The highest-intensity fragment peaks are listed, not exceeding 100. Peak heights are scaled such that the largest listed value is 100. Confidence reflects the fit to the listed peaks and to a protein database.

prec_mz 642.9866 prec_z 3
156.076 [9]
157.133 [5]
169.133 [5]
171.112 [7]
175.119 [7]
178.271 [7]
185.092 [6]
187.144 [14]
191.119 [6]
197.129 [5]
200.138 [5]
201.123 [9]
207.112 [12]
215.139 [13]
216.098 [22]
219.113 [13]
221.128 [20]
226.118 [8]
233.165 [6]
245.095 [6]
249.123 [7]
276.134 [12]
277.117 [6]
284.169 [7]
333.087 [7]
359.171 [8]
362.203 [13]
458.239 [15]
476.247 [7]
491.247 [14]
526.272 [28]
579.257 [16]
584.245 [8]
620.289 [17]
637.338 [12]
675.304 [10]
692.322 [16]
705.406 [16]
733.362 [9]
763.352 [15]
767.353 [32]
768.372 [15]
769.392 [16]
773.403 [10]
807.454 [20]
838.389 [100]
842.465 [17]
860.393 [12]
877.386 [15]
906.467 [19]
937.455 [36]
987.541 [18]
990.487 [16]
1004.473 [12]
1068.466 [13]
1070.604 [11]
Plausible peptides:
1) TFDTNLANLVAFEENTK | almost certain
Formula: C85H131N21O30 | Monoisotopic mass: 1925.9371 Da | Mass error: +0.5 ppm | Share of listed intensity explained: 46% | Cleavages seen: 9 of 16 | Precursor neutral mass: 1925.938 Da | Order not fixed by the main ion series: T1-F2, D3-L6, N8-L9, N15-K17
Fragment assignments: 171.112 -> VA internal, 191.119 -> AF-CO internal, 216.098 -> TN internal, 219.113 -> AF internal, 221.128 -> a2, 249.123 -> b2, 277.117 -> FE internal, 362.203 -> y3, 491.247 -> y4, 620.289 -> y5, 675.304 -> b6-NH3, 692.322 -> b6, 763.352 -> b7, 767.353 -> y6, 773.403 -> y14-H2O^2, 838.389 -> y7, 937.455 -> y8, 990.487 -> b9

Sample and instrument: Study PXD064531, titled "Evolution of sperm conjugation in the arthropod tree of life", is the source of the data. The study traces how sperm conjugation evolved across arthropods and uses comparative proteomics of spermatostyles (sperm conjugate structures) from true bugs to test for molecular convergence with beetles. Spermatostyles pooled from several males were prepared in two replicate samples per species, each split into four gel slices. Experimental condition: organism: Cuerna striata; material: spermatostyles (pooled from several males); extract: SDS-PAGE gel slice, in-gel tryptic digest; fraction: gel slice 3. The proteins had been digested by trypsin. Acquired on Orbitrap Fusion Lumos.